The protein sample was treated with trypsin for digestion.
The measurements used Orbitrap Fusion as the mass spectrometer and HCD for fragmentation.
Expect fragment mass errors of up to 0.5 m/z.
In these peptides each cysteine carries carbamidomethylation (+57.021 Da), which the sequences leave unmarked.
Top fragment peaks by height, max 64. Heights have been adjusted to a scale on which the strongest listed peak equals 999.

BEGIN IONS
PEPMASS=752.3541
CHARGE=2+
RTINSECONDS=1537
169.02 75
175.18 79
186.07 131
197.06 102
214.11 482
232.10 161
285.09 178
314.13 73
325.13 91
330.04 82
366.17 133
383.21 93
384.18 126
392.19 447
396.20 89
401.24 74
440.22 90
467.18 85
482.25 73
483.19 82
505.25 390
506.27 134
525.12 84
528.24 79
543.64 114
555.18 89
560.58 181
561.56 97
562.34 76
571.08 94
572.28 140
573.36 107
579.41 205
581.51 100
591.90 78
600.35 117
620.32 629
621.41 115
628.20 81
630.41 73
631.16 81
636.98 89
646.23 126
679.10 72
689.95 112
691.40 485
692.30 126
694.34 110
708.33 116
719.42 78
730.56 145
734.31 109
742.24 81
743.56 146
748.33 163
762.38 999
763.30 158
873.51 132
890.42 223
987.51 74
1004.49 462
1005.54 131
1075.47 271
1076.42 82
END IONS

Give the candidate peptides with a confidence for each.
VNAGSANQAADICGR (confident)

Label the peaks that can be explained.
762.38 → y7
620.32 → y5
691.40 → y6
214.11 → b2
1004.49 → y9
392.19 → y3
505.25 → y4
1075.47 → y10
890.42 → y8
285.09 → b3
232.10 → y2
763.30 → y7 13C
743.56 → prec-H2O 2+
506.27 → y4 13C
186.07 → a2
1005.54 → y9 13C
692.30 → y6 13C
621.41 → y5 13C
197.06 → b2-NH3
325.13 → b4-NH3
1076.42 → y10 13C
483.19 → b6-NH3
742.24 → b8
175.18 → y1
987.51 → y9-NH3
401.24 → a5
482.25 → b6-H2O
314.13 → a4